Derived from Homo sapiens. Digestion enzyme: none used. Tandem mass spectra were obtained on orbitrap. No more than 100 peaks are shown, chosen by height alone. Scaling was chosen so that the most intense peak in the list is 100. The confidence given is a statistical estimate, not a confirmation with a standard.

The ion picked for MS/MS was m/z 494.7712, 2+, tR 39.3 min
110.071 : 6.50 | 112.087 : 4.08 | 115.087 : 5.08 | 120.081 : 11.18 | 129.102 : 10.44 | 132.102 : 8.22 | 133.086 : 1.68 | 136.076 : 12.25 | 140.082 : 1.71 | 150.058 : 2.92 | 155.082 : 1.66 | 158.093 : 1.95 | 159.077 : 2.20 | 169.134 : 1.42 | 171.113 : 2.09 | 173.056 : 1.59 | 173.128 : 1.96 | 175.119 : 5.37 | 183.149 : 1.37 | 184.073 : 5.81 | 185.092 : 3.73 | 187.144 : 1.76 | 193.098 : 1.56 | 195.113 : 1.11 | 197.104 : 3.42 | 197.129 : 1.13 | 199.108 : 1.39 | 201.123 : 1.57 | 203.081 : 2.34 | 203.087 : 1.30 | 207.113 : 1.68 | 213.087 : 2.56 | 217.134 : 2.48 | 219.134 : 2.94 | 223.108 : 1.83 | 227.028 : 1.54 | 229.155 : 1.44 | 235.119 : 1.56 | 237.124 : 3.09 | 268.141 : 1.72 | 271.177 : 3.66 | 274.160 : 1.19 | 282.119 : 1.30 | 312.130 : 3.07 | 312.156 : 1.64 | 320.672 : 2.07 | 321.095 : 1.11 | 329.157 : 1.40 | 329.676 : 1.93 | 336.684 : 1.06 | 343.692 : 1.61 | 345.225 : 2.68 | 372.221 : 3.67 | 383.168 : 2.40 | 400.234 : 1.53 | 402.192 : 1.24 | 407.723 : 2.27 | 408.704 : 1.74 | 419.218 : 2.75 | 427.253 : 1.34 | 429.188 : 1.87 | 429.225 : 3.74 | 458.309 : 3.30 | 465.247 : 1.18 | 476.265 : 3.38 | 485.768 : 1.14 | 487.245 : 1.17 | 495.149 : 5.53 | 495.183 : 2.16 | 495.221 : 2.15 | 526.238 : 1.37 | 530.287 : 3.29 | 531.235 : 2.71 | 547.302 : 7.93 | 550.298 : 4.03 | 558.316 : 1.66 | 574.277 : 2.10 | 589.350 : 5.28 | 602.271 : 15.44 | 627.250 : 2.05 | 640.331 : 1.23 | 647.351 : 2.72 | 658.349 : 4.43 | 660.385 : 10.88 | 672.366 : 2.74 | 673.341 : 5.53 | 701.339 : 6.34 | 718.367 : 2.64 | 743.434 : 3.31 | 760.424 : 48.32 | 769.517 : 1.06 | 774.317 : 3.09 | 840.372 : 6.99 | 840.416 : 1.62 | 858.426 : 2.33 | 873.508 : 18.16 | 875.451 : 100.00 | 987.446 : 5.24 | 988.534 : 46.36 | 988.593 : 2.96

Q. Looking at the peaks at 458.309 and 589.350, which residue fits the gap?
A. Subtraction gives 131.041, which matches the residue mass of methionine (M) (131.040).

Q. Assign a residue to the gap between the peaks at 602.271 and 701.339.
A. The interval measures 99.068 and matches valine (V), residue mass 99.068.

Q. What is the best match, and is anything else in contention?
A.
* DGRAMAVRI: 99%

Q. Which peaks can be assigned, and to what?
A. 112.087 -> immonium R-NH3 | 132.102 -> y1 | 173.056 -> b2 | 271.177 -> y2-NH3 | 312.130 -> b3-NH3 | 329.157 -> b3 | 383.168 -> b4-NH3 | 400.234 -> y7-NH3++ | 429.225 -> b8++ | 458.309 -> y4 | 485.768 -> parent-H2O++ | 531.235 -> b5 | 574.277 -> a6 | 589.350 -> y5 | 602.271 -> b6 | 660.385 -> y6 | 673.341 -> a7 | 701.339 -> b7 | 840.416 -> b8-NH3 | 873.508 -> y8 | 988.534 -> parent

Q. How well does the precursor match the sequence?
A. The expected m/z is 494.7715, making the error -0.5 ppm.

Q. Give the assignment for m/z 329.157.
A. The peak at m/z 329.157 is the ion b3, which here means the first 3 residues (DGR), charge 1+.

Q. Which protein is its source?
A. Rho-related GTP-binding protein RhoB (RHOB, P62745), residues 143 to 151.

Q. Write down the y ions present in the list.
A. y1, y4, y5, y6 and y8.